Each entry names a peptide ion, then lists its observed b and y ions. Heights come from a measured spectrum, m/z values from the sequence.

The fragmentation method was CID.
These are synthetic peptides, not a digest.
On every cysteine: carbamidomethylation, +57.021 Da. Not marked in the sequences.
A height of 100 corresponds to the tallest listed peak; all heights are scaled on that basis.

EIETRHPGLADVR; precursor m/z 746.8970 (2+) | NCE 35
(243.134 0.5) b2+
(274.187 58.4) y2+
(372.177 1.5) b3+
(389.214 0.9) y3+
(432.222 1.1) b7++
(432.738 1.1) y8++
(460.251 1.7) y4+
(473.224 0.9) b4+
(510.789 1.0) y9++
(517.275 1.3) b9++
(552.793 1.1) b10++
(561.312 26.0) y10++
(573.336 3.7) y5+
(625.834 0.8) y11++
(629.325 6.8) b5+
(630.357 3.2) y6+
(682.376 33.7) y12++
(727.410 8.0) y7+
(766.384 3.5) b6+
(863.437 2.5) b7+
(864.469 10.0) y8+
(920.458 0.5) b8+
(1020.570 0.6) y9+
(1033.542 0.6) b9+
(1104.580 2.0) b10+
(1121.617 0.5) y10+
(1219.607 100.0) b11+
(1250.660 0.5) y11+
(1318.675 3.8) b12+
(1363.744 0.3) y12+

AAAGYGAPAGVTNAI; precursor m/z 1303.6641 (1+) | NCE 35
(418.230 1.0) y4+
(491.225 0.8) b6+
(517.298 0.8) y5+
(562.262 1.9) b7+
(574.320 0.8) y6+
(645.357 0.7) y7+
(659.315 0.7) b8+
(730.352 6.2) b9+
(742.409 100.0) y8+
(787.373 3.2) b10+
(813.446 12.0) y9+
(870.468 13.4) y10+
(886.442 26.8) b11+
(987.489 8.2) b12+
(1033.531 7.9) y11+
(1090.553 20.7) y12+
(1101.532 10.8) b13+
(1161.590 18.4) y13+
(1172.569 29.9) b14+
(1232.627 0.6) y14+

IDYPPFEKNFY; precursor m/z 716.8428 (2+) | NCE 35
(229.118 3.6) b2+
(329.150 6.7) y2+
(350.669 0.1) y5++
(392.182 17.7) b3+
(424.203 0.1) y6++
(443.193 2.7) y3+
(472.729 5.6) y7++
(489.234 8.5) b4+
(521.256 84.9) y8++
(552.772 4.3) b9++
(571.287 11.5) y4+
(586.287 1.3) b5+
(602.787 61.9) y9++
(626.306 100.0) b10++
(660.301 0.8) y10++
(700.330 6.0) y5+
(733.356 3.8) b6+
(847.398 1.9) y6+
(862.398 10.9) b7+
(944.451 31.1) y7+
(990.493 3.4) b8+
(1041.504 80.6) y8+
(1104.536 9.6) b9+
(1204.567 5.0) y9+
(1251.604 12.4) b10+
(1319.594 1.6) y10+

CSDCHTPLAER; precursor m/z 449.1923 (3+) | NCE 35
(175.119 9.9) y1+
(188.103 0.8) y3++
(244.645 0.6) y4++
(248.070 21.4) b2+
(293.171 39.5) y5++
(304.162 4.4) y2+
(330.597 10.2) b5++
(343.695 11.5) y6++
(363.097 50.8) b3+
(375.199 29.7) y3+
(381.121 100.0) b6++
(412.225 5.7) y7++
(486.189 4.4) b8++
(488.283 7.6) y4+
(492.240 36.4) y8++
(523.128 2.6) b4+
(585.336 93.8) y5+
(586.229 27.5) b10++
(593.269 14.5) y10++
(660.186 6.8) b5+
(686.383 6.4) y6+
(761.234 10.9) b6+
(823.442 1.3) y7+
(971.371 0.2) b8+
(1042.408 0.1) b9+

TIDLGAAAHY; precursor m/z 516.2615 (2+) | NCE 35
(182.081 2.0) y1+
(215.139 22.0) b2+
(319.140 4.2) y2+
(330.166 18.5) b3+
(351.682 0.2) y7++
(390.177 6.2) y3+
(409.196 0.6) y8++
(425.725 5.6) b9++
(443.250 16.0) b4+
(461.214 12.0) y4+
(465.738 0.6) y9++
(500.271 5.1) b5+
(532.251 8.3) y5+
(571.309 5.2) b6+
(589.273 40.1) y6+
(642.346 4.1) b7+
(702.357 11.7) y7+
(713.383 2.1) b8+
(817.384 100.0) y8+
(850.442 5.5) b9+
(930.468 0.2) y9+

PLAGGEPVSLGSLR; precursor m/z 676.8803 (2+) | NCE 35
(211.144 4.7) b2+
(282.181 5.8) b3+
(288.203 0.9) y2+
(339.203 1.5) b4+
(366.224 1.0) y7++
(375.235 1.3) y3+
(396.224 1.8) b5+
(414.751 3.0) y8++
(432.257 7.7) y4+
(479.272 2.6) y9++
(525.267 39.1) b6+
(536.293 1.3) y11++
(545.341 4.8) y5+
(571.812 6.7) y12++
(622.320 1.2) b7+
(628.354 6.1) y13++
(632.373 13.6) y6+
(721.388 5.1) b8+
(731.441 2.0) y7+
(808.420 2.0) b9+
(828.494 100.0) y8+
(921.504 3.0) b10+
(957.536 7.2) y9+
(978.525 0.8) b11+
(1014.558 10.6) y10+
(1065.557 0.7) b12+
(1071.579 24.1) y11+
(1142.616 46.7) y12+
(1178.642 1.1) b13+
(1255.700 1.9) y13+

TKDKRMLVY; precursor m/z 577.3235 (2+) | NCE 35
(182.081 2.6) y1+
(230.150 7.2) b2+
(237.140 0.1) b4++
(281.150 3.9) y2+
(315.190 0.3) b5++
(341.191 0.1) y5++
(345.177 10.7) b3+
(380.710 0.8) b6++
(394.234 0.5) y3+
(405.239 1.5) y6++
(437.252 12.7) b7++
(462.752 3.0) y7++
(473.272 18.5) b4+
(486.787 100.0) b8++
(525.274 0.8) y4+
(526.800 4.1) y8++
(629.373 3.8) b5+
(681.375 4.7) y5+
(760.413 2.8) b6+
(809.470 22.2) y6+
(873.497 9.3) b7+
(924.497 21.7) y7+
(972.566 3.6) b8+
(1052.592 0.1) y8+

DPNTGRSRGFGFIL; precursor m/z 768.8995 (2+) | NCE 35
(245.186 0.1) y2+
(327.130 0.1) b3+
(364.670 0.1) b7++
(392.254 0.1) y3+
(405.237 0.1) y7++
(428.178 0.1) b4+
(442.720 0.1) b8++
(449.276 0.1) y4+
(471.231 0.1) b9++
(485.199 0.1) b5+
(544.765 0.1) b10++
(555.314 0.1) y10++
(573.276 0.1) b11++
(596.344 0.2) y5+
(605.838 0.2) y11++
(641.300 0.1) b6+
(646.810 0.3) b12++
(653.366 0.2) y6+
(662.860 1.0) y12++
(703.352 1.8) b13++
(711.386 100.0) y13++
(728.332 0.1) b7+
(809.467 0.1) y7+
(884.433 0.1) b8+
(896.499 0.3) y8+
(941.455 0.1) b9+
(1052.600 0.1) y9+
(1088.523 0.1) b10+
(1109.621 0.1) y10+
(1145.545 0.1) b11+
(1210.669 0.1) y11+
(1292.613 0.1) b12+
(1324.712 0.1) y12+
(1405.697 0.1) b13+

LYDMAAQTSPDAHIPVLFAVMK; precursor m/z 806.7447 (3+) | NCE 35
(277.155 3.8) b2+
(278.153 1.3) y2+
(298.167 1.3) y5++
(377.222 1.3) y3+
(392.182 16.1) b3+
(404.243 0.8) y7++
(448.259 2.9) y4+
(509.312 2.4) y9++
(523.222 4.3) b4+
(594.259 13.2) b5+
(595.327 4.5) y5+
(613.360 11.1) y11++
(665.296 14.9) b6+
(701.309 10.4) b13++
(708.411 7.0) y6+
(719.400 29.1) y13++
(757.851 17.3) b14++
(762.916 35.3) y14++
(793.355 15.1) b7+
(813.440 4.5) y15++
(877.469 37.9) y16++
(894.403 9.3) b8+
(904.532 38.7) y8+
(912.987 91.9) y17++
(948.506 59.8) y18++
(981.435 11.6) b9+
(985.988 3.2) b18++
(1014.026 17.5) y19++
(1017.617 4.7) y9+
(1021.506 5.3) b19++
(1071.540 100.0) y20++
(1136.561 5.9) b21++
(1153.071 3.3) y21++
(1154.675 2.6) y10+
(1193.514 4.0) b11+
(1225.713 0.6) y11+
(1264.551 1.0) b12+
(1340.740 1.3) y12+
(1401.610 1.4) b13+
(1437.792 1.3) y13+
(1514.694 1.3) b14+
(1524.824 0.3) y14+

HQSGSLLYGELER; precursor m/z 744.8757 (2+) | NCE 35
(266.125 13.8) b2+
(304.162 1.0) y2+
(353.157 2.1) b3+
(362.193 0.2) b7++
(410.178 2.7) b4+
(417.246 7.3) y3+
(440.232 0.7) y7++
(472.235 0.2) b9++
(497.210 1.8) b5+
(540.290 0.2) y9++
(546.288 2.1) y4+
(593.299 1.0) b11++
(603.310 24.7) y5+
(610.294 4.5) b6+
(612.317 0.4) y11++
(657.820 0.3) b12++
(676.346 12.0) y12++
(723.378 10.1) b7+
(766.373 31.5) y6+
(879.457 18.5) y7+
(886.442 7.2) b8+
(943.463 1.4) b9+
(992.541 7.8) y8+
(1072.506 5.5) b10+
(1079.573 5.0) y9+
(1136.595 27.8) y10+
(1185.590 1.5) b11+
(1223.627 100.0) y11+
(1314.632 4.2) b12+
(1351.685 13.3) y12+

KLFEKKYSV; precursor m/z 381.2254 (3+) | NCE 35
(118.086 0.3) y1+
(121.597 1.0) b2++
(195.131 2.2) b3++
(205.118 18.3) y2+
(242.186 4.5) b2+
(248.642 0.4) y4++
(259.652 1.4) b4++
(323.700 1.2) b5++
(368.182 14.4) y3+
(377.211 0.6) y6++
(387.747 10.2) b6++
(389.255 6.8) b3+
(496.277 100.0) y4+
(518.297 29.2) b4+
(624.372 22.3) y5+
(646.392 8.1) b5+
(753.414 20.9) y6+
(774.487 1.6) b6+
(900.483 1.9) y7+
(937.551 0.1) b7+

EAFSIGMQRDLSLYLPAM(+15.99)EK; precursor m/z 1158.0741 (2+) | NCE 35
(348.155 0.3) b3+
(423.191 3.1) y3+
(435.187 0.1) b4+
(494.228 1.9) y4+
(548.271 0.5) b5+
(568.264 0.4) b10++
(590.818 0.6) y10++
(591.281 47.4) y5+
(605.293 0.4) b6+
(624.806 0.3) b11++
(648.331 0.1) y11++
(668.322 0.7) b12++
(704.365 14.1) y6+
(726.382 0.2) y12++
(736.333 0.5) b7+
(790.411 0.5) y13++
(806.395 1.1) b14++
(862.937 1.0) b15++
(864.392 0.5) b8+
(867.428 12.5) y7+
(884.442 5.2) y15++
(911.464 1.2) b16++
(940.984 3.1) y16++
(946.982 0.9) b17++
(980.512 5.7) y8+
(984.500 4.8) y17++
(1020.493 4.9) b9+
(1020.500 4.9) b18++
(1058.034 2.9) y18++
(1067.544 6.9) y9+
(1085.021 4.3) b19++
(1093.553 12.9) y19++
(1135.520 19.1) b10+
(1180.628 7.6) y10+
(1248.604 10.5) b11+
(1295.655 2.5) y11+
(1335.636 7.9) b12+
(1448.720 22.3) b13+
(1451.756 2.6) y12+
(1579.815 1.3) y13+
(1611.784 33.8) b14+
(1710.855 1.1) y14+
(1724.868 100.0) b15+
(1767.877 4.3) y15+
(1821.920 1.0) b16+
(1880.961 0.8) y16+
(1892.958 4.5) b17+
(1967.993 0.2) y17+

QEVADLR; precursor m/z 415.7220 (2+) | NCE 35
(175.119 6.5) y1+
(258.108 6.5) b2+
(287.171 24.4) y5++
(288.203 100.0) y2+
(351.693 0.1) y6++
(357.177 3.7) b3+
(403.230 44.7) y3+
(428.214 0.2) b4+
(474.267 50.9) y4+
(543.241 36.7) b5+
(573.336 21.8) y5+
(656.325 0.2) b6+
(702.378 0.5) y6+

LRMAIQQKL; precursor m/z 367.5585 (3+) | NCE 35
(132.102 6.1) y1+
(194.631 2.3) y3++
(201.120 9.3) b3++
(236.639 8.8) b4++
(258.661 35.5) y4++
(260.197 3.8) y2+
(270.192 4.8) b2+
(293.181 82.2) b5++
(315.203 17.0) y5++
(357.210 66.2) b6++
(388.255 45.5) y3+
(401.233 4.1) b3+
(416.241 2.3) y7++
(421.239 5.1) b7++
(472.270 68.4) b4+
(485.287 23.5) b8++
(494.292 3.5) y8++
(516.314 100.0) y4+
(585.354 26.3) b5+
(629.398 3.6) y5+
(700.435 1.0) y6+
(713.413 1.5) b6+
(841.471 1.1) b7+
(987.577 0.1) y8+